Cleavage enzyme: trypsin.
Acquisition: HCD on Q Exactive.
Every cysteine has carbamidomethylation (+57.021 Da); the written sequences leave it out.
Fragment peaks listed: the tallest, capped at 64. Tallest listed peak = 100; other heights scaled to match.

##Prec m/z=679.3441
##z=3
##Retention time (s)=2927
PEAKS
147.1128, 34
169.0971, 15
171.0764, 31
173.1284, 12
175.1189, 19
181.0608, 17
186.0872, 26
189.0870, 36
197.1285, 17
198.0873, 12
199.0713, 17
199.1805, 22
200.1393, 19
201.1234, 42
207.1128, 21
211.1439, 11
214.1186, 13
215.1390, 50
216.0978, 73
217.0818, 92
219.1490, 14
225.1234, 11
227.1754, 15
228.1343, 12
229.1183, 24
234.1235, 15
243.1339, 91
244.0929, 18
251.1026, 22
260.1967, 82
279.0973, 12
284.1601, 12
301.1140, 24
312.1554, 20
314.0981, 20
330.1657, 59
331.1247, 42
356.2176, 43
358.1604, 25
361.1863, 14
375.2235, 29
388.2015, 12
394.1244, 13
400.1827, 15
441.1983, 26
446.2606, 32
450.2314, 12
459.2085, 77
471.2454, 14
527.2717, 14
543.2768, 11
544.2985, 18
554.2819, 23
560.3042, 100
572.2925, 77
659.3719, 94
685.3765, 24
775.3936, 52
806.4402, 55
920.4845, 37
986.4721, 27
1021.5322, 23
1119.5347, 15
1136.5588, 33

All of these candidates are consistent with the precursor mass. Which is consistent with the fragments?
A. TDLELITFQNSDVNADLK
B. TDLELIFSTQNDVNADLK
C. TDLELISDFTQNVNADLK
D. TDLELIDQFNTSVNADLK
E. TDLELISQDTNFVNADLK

Select E (TDLELISQDTNFVNADLK).

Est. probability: 99%
What each peak is:
y1+	147.1128
internal-IS-CO	173.1284
internal-NA	186.0872
a2+	189.0870
internal-SQ-H2O	198.0873
b2-H2O+	199.0713
internal-LI-CO	199.1805
internal-IS	201.1234
internal-VN	214.1186
internal-LE-CO	215.1390
internal-SQ	216.0978
b2+	217.0818
internal-LE-H2O	225.1234
internal-LI	227.1754
internal-DL	229.1183
internal-LE	243.1339
internal-QD	244.0929
y2+	260.1967
internal-NAD	301.1140
b3-H2O+	312.1554
b3+	330.1657
internal-SQD	331.1247
internal-LEL	356.2176
internal-DLE	358.1604
internal-NFV	361.1863
y3+	375.2235
internal-VNAD	400.1827
b4-H2O+	441.1983
y4+	446.2606
b4+	459.2085
internal-DLEL	471.2454
y5-NH3+	543.2768
a5+	544.2985
b5-H2O+	554.2819
y5+	560.3042
b5+	572.2925
y6+	659.3719
b6+	685.3765
y7+	806.4402
y8+	920.4845
y9+	1021.5322
y10-NH3+	1119.5347
y10+	1136.5588